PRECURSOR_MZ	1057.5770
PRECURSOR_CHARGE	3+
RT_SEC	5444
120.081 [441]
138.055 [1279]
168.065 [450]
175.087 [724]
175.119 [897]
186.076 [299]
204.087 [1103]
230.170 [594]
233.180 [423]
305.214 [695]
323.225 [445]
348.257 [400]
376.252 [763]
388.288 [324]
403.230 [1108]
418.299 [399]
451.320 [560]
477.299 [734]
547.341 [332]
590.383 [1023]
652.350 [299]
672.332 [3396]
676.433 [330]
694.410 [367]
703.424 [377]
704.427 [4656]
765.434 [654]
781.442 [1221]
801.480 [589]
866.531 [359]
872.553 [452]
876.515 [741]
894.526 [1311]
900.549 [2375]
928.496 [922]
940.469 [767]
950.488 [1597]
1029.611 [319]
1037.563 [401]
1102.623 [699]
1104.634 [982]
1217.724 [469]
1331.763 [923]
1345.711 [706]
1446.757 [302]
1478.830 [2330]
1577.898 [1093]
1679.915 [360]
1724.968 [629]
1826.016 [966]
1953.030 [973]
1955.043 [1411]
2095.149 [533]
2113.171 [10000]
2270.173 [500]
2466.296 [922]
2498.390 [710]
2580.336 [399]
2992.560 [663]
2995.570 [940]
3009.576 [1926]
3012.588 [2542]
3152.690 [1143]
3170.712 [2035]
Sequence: [TMTpro]-ATLNPVW[Oxidation]NETFVFNLK[TMTpro]PGDVER (prob. 0.90)
PTMs: a TMTpro tag on the N-terminus, oxidation on W7 and a TMTpro tag on K16
Elemental formula: C133[13C]14H226N32[15N]4O41
Bond coverage: 18 of 21
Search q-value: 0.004
Protein: Protein kinase C gamma type (Prkcg, P63319)
Protein's organism: Rattus norvegicus
Measured neutral mass: 3169.709 Da
Peak assignments:
120.081 immonium F
175.119 y1
305.214 whole tag
348.257 a1
376.252 b1
403.230 y3
477.299 b2
590.383 b3
672.332 y6
676.433 a4
704.427 b4
801.480 b5
872.553 a6
900.549 b6
1102.623 b7
1104.634 y7
1217.724 y8
1331.763 y9
1345.711 b9
1446.757 b10
1478.830 y10
1577.898 y11
1724.968 y12
1826.016 y13
1955.043 y14
3170.712 prec

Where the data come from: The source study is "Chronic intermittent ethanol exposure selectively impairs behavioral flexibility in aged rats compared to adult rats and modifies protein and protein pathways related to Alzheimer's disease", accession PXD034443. The biological source of the sample is Rattus norvegicus. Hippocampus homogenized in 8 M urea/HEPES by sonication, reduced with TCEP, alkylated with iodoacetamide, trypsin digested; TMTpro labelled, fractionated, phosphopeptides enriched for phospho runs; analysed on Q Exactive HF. Protease: trypsin. The mass spectrometer was Q Exactive HF.